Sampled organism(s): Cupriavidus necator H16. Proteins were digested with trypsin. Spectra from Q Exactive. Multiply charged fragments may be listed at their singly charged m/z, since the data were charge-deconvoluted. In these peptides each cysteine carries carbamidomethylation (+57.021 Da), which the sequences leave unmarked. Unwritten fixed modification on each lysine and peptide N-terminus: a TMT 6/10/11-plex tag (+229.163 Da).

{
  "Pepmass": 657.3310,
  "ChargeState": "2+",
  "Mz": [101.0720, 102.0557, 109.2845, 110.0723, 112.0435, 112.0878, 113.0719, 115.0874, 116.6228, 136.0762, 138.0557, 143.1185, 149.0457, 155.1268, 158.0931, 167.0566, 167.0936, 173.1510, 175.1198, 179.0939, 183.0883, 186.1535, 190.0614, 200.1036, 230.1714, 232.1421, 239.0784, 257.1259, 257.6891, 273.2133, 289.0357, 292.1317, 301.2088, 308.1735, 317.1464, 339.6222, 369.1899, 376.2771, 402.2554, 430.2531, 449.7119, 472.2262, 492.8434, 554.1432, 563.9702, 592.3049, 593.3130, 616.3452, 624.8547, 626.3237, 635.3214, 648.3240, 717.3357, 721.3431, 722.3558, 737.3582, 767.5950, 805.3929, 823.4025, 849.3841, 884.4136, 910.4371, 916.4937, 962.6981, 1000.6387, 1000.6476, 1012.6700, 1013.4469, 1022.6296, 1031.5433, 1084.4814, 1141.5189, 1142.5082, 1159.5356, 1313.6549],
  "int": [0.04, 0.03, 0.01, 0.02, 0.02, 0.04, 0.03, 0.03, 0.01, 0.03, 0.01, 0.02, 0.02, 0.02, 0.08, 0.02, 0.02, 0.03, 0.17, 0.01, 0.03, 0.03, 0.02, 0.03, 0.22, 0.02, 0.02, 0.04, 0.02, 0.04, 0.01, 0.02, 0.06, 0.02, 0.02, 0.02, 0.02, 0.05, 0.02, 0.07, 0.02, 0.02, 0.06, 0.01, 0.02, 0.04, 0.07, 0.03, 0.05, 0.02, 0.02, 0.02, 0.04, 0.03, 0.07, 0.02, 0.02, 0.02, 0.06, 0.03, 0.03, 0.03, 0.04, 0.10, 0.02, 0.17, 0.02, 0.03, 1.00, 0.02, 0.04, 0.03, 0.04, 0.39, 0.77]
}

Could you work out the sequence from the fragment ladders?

Precursor m/z = 657.3310, charge = 2+, neutral mass = 1312.647 Da.

y ions read from the C-terminal end; the starting point is water plus a proton (19.018):
y1 175.1198: +156.1020 = R
y 592.3049: +417.1851 = an unresolved gap
y 721.3431: +129.0382 = E
y 884.4136: +163.0705 = Y
y 1013.4469: +129.0333 = E
Step from the last y ion to MH+: 300.21 = A with the terminal +229.16

With a proton (1.007) as the starting point, the b ladder from the N-terminus reads:
b1 301.2088: +300.2015 = A with the terminal +229.16
b2 430.2531: +129.0443 = E
b3 593.3130: +163.0599 = Y
b4 722.3558: +129.0428 = E
b5 823.4025: +101.0467 = T
b6 910.4371: +87.0346 = S
Subtract the last b ion from the whole peptide (MH+, less water): 385.21 = an unresolved gap

From b 910.4371, y 175.1198 and the neutral mass: 229.11 = a mass that would fit Q + T

Partial sequence: AEYETS<229.11>R.

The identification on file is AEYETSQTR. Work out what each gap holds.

229.11 Da is QT, whose residues add up to 229.106.
The peptide's calculated mass is 1312.646 Da.

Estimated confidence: confident, 99%
Ions assigned: 101.0720 Q immonium; 102.0557 E immonium; 112.0878 R-NH3 immonium; 136.0762 Y immonium; 158.0931 y1-NH3; 175.1198 y1; 230.1714 whole tag; 273.2133 a1; 301.2088 b1; 402.2554 a2; 430.2531 b2; 592.3049 y5; 593.3130 b3; 648.3240 precursor-H2O++; 721.3431 y6; 722.3558 b4; 805.3929 b5-H2O; 823.4025 b5; 884.4136 y7; 910.4371 b6; 1013.4469 y8; 1313.6549 precursor